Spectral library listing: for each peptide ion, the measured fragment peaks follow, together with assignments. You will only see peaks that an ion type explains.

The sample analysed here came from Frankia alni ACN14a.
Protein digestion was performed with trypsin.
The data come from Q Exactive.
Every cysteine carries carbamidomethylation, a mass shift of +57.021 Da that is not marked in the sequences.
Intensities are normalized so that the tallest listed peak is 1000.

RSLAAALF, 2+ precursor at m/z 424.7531
86.097 ... 1000 imm(L/I)
120.081 ... 646 imm(F)
157.134 ... 21 int LA-CO
166.087 ... 732 y1
185.129 ... 24 int LA
201.124 ... 84 int SL
250.153 ... 11 b5^2
279.170 ... 77 y2
428.263 ... 28 b4
471.303 ... 34 a5
499.299 ... 205 b5
542.342 ... 240 a6
553.312 ... 18 b6-NH3
570.336 ... 669 b6
655.426 ... 222 a7
683.419 ... 146 b7
ID confidence: high